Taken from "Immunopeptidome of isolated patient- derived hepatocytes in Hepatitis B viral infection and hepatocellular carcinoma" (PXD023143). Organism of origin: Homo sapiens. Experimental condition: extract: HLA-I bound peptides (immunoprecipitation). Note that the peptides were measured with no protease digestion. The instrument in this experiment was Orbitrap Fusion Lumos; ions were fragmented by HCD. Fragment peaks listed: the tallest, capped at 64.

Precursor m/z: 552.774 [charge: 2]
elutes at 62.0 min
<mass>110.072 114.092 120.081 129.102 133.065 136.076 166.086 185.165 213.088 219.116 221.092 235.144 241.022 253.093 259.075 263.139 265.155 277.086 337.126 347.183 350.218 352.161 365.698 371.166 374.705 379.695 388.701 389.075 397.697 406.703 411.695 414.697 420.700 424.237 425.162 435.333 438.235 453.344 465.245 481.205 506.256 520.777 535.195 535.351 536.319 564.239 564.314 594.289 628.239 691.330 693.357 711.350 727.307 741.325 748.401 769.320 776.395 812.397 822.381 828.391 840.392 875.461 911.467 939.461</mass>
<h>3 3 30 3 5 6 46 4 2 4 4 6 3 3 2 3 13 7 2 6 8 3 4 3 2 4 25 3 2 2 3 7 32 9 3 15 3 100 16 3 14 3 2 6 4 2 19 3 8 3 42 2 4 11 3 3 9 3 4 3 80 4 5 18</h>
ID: VLHDVEM[+15.9949]VF 99%
Calculated mass: 1103.5321 Da; Intensity explained: 57%; Bonds covered: 6 of 8; Protein: Dedicator of cytokinesis protein 2 (DOCK2, Q92608); Location: 802-810; Species: Homo sapiens; Neutral mass: 1103.533 Da; Residues whose order the peaks leave open: V1-H3
Interpreted peaks: 110.072 (immonium H) | 120.081 (immonium F) | 166.086 (y1) | 185.165 (a2) | 253.093 (int HD) | 259.075 (int EM[+15.9949]-H2O) | 265.155 (y2) | 277.086 (int EM[+15.9949]) | 347.183 (b6^2+) | 350.218 (b3) | 352.161 (int HDV) | 411.695 (b7-H2O^2+) | 420.700 (b7^2+) | 465.245 (b4) | 481.205 (int HDVE) | 520.777 (precursor-CH4SO^2+) | 536.319 (a5) | 564.314 (b5) | 691.330 (y6-CH4SO) | 693.357 (b6) | 776.395 (b7-CH4SO) | 812.397 (a7) | 822.381 (b7-H2O) | 828.391 (y7-CH4SO) | 840.392 (b7) | 875.461 (b8-CH4SO) | 911.467 (a8) | 939.461 (b8)